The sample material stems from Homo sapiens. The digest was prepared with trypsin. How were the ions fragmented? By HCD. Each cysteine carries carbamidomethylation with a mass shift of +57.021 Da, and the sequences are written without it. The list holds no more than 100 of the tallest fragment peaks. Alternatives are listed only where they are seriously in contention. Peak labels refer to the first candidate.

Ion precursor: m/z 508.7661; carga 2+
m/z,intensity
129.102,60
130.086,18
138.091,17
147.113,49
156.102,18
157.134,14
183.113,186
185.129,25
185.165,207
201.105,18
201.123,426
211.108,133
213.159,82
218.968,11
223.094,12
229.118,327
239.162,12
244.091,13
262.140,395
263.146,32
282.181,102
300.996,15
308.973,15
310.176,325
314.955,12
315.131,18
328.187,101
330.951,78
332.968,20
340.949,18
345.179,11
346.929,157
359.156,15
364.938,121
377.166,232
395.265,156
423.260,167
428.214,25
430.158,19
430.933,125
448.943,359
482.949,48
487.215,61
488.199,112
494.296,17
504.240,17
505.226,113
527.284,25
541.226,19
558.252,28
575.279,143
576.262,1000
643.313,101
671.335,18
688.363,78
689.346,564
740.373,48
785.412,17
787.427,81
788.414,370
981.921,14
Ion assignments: 147.113 y1+, 262.140 y2+, 377.166 y3+, 505.226 y4+, 576.262 y5+, 689.346 y6+, 345.179 y6++, 788.414 y7+, 229.118 b2+, 328.187 b3+, 129.102 y1-H2O+, 130.086 y1-NH3+, 359.156 y3-H2O+, 487.215 y4-H2O+, 488.199 y4-NH3+, 558.252 y5-H2O+, 671.335 y6-H2O+, 211.108 b2-H2O+, 310.176 b3-H2O+, 423.260 b4-H2O+, 494.296 b5-H2O+, 201.123 a2+, 157.134 int. IA-CO, 185.129 int. IA, 185.165 int. VI-CO, 213.159 int. VI, 244.091 int. QN(+0.98), 315.131 int. AQN(+0.98), 428.214 int. IAQN(+0.98), 430.158 int. AQN(+0.98)D
Candidate sequences: {"EVVIAQN(+0.98)DK": "99%"}
Modifications: deamidation on N7 | Formula: C43H73N11O17 | Error: -0.9 ppm | Matched intensity: 70% | Backbone bonds with an ion: 7 of 8 | Taxon: Homo sapiens